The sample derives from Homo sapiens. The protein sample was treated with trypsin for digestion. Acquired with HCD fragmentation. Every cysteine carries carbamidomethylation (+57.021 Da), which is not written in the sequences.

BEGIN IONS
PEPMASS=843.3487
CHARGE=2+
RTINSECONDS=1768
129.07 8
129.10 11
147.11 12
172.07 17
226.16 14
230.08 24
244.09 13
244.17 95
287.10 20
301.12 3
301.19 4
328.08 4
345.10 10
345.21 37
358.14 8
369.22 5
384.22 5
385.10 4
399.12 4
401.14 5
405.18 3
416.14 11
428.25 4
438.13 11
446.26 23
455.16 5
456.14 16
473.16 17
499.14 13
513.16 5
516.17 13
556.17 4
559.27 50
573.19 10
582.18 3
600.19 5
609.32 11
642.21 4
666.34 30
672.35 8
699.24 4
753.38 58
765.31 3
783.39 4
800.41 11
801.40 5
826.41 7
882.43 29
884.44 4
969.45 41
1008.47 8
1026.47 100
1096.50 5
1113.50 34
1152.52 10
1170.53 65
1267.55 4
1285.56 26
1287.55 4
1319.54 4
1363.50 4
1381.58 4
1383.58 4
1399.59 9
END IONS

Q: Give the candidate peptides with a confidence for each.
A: [Carbamyl]-GADNDGSGSESGYTTPK (confidence 99%)

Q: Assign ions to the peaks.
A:
mz,ion
147.11,y1+
244.17,y2+
345.21,y3+
446.26,y4+
609.32,y5+
666.34,y6+
753.38,y7+
882.43,y8+
969.45,y9+
1026.47,y10+
1113.50,y11+
1170.53,y12+
1285.56,y13+
1399.59,y14+
172.07,b2+
287.10,b3+
401.14,b4+
516.17,b5+
573.19,b6+
129.10,y1-H2O+
226.16,y2-H2O+
428.25,y4-H2O+
1008.47,y10-H2O+
1152.52,y12-H2O+
1267.55,y13-H2O+
1381.58,y14-H2O+
499.14,b5-NH3+
642.21,b7-H2O+
699.24,b8-H2O+
230.08,int. DN
301.12,int. ADN
345.10,int. DND
416.14,int. ADND

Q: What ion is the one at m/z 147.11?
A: m/z 147.11 is due to y1+, that is, the last residue (K), charge 1+.

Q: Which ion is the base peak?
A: Ion: y10+. m/z: 1026.47. Corresponds to the last 10 residues (GSESGYTTPK), charge 1+.